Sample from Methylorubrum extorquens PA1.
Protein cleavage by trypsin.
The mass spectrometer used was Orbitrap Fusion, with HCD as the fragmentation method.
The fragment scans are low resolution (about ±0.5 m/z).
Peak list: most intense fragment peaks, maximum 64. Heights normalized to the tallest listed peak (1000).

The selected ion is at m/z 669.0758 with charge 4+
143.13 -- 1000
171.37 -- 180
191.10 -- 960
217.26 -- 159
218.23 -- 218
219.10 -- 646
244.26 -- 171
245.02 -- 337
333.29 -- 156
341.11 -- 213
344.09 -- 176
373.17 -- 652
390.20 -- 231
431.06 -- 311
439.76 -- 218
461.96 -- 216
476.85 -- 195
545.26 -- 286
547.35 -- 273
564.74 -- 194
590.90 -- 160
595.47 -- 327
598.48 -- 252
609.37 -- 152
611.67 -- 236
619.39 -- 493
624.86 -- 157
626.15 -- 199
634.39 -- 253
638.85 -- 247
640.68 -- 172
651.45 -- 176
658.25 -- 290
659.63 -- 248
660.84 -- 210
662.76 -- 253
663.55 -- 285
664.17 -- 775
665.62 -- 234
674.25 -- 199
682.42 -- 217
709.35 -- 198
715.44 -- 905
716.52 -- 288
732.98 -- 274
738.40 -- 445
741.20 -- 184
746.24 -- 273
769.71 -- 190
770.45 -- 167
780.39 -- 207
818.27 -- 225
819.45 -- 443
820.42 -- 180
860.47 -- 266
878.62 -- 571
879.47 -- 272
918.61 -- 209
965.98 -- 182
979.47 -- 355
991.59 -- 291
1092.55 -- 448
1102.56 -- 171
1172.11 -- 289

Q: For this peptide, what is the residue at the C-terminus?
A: Lysine, i.e. K.

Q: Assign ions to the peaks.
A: 341.11 = y3 +GHK, 171.37 = y3(2+), 545.26 = y5 +GF, 715.44 = y7 +GL, 878.62 = y8 +Y, 439.76 = y8(2+), 991.59 = y9 +L, 682.42 = y12(2+) +PFQ, 738.40 = y20(3+), 819.45 = y22(3+) +IE, 219.10 = b2 +SM, 860.47 = y8-H2O, 1102.56 = y10-NH3, 191.10 = a2, 979.47 = b8-NH3 or b17(2+), 716.52 = y7 iso1, 879.47 = y8 iso1

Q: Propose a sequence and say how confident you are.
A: SMIESYERGEGAPFQLYGLGFGHK
Certainty: firm, 99%
Alternatives: nothing close